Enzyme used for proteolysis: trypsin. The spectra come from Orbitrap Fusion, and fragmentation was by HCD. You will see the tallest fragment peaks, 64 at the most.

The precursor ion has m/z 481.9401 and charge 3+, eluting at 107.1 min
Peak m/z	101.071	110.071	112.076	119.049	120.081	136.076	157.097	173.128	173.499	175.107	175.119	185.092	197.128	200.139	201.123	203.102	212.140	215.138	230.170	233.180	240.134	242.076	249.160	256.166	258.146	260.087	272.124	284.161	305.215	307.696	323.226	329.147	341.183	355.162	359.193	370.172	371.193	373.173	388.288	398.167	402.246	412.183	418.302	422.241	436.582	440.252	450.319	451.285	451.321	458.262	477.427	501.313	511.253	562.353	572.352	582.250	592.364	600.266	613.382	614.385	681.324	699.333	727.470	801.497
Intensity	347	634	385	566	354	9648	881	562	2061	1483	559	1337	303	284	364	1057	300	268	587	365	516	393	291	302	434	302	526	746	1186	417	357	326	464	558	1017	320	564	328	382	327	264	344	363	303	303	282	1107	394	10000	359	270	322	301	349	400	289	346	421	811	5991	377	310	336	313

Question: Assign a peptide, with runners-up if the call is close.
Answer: TTVGVDGSLYK(+304.21) [firm]

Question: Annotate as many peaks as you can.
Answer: 451.32 y1, 614.39 y2, 307.70 y2^2, 727.47 y3, 203.10 b2, 359.19 b4, 458.26 b5, 185.09 b2-H2O, 284.16 b3-H2O, 341.18 b4-H2O, 440.25 b5-H2O, 699.33 b8-H2O, 175.11 a2, 157.10 internal VG, 173.13 internal TV-CO, 201.12 internal TV, 240.13 internal TVG-H2O, 242.08 internal DGS-H2O, 256.17 internal VGV, 258.15 internal TVG, 260.09 internal DGS, 272.12 internal GVD, 329.15 internal GVDG, 371.19 internal VGVD, 373.17 internal DGSL, 136.08 immonium Y, 305.22 tag ion

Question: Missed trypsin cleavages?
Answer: Zero.

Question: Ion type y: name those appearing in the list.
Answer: y1, y2 and y3.

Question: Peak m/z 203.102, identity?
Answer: The signal at m/z 203.102 corresponds to b2, namely the first 2 residues (TT), charge 1+.

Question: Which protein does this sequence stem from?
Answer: Hexokinase-1 (Hk1, P17710), residues 464 to 474.